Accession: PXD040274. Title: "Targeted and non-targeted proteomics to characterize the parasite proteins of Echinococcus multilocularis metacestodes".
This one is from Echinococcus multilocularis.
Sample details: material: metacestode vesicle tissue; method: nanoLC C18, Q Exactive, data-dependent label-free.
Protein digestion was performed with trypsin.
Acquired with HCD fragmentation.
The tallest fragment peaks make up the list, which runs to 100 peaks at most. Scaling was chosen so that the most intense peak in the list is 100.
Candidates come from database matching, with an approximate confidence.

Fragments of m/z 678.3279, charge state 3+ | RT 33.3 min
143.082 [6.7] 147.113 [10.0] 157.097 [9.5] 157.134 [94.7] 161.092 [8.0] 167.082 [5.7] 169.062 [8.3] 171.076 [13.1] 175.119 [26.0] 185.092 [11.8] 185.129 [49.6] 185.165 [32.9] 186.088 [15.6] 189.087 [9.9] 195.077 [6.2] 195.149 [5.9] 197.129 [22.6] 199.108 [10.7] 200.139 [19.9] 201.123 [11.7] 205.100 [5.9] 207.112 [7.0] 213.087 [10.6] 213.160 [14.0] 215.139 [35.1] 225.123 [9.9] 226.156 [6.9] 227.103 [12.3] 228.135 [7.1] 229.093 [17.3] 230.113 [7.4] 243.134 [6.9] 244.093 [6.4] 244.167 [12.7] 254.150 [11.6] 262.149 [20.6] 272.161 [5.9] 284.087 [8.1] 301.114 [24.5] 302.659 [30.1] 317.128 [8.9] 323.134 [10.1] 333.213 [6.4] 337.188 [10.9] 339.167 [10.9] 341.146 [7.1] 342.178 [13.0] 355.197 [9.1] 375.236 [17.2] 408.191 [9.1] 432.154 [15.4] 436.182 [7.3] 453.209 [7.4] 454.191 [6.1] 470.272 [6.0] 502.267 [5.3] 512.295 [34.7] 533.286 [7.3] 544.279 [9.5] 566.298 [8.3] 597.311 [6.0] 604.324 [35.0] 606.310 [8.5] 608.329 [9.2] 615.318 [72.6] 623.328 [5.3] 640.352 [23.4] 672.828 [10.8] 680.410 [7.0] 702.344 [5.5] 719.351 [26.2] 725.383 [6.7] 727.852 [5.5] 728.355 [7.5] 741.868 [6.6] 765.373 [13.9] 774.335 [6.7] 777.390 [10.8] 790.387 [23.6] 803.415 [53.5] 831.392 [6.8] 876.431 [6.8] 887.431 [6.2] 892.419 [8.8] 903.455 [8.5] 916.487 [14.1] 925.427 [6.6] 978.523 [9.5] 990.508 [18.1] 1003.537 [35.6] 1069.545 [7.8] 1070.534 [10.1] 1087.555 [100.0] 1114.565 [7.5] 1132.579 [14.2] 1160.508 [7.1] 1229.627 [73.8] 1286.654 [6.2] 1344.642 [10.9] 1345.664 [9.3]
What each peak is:
y1 175.119
y2 262.149
y3 375.236
y4 512.295
y5 640.352
y6 803.415
y7 916.487
y8 1003.537
y8^2 502.267
y9 1132.579
y10 1229.627
y10^2 615.318
y11 1344.642
y11^2 672.828
y13^2 765.373
b2 185.129
b3 272.161
y5-17 623.328
y9-18 1114.565
y10-18^2 606.310
y12-18^2 727.852
y12-17^2 728.355
b3-18 254.150
b4-18 355.197
a2 157.134
a3 244.167
internal ST-28 161.092
internal ST-18 171.076
internal DP-28 185.092
internal GQ 186.088
internal ST 189.087
internal PE-28 199.108
internal LS 201.123
internal DP 213.087
internal PE 227.103
internal QD 244.093
internal GQD 301.114
internal MGQ 317.128
internal QDP 341.146
internal MGQD 432.154
What it could be: {"ALSTMGQDPESLYQHLSR": "99%"}
Modifications: none
Formula: C86H137N25O30S
Precursor mass error: -3.2 ppm
Bond coverage: 14 of 17
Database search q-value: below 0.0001
Source protein: Elongation factor 2 (EmuJ_000865300, A0A068Y960)
Neutral mass: 2031.962 Da
Stretches of unproven order: A1-L2, T4-M5, G6-Q7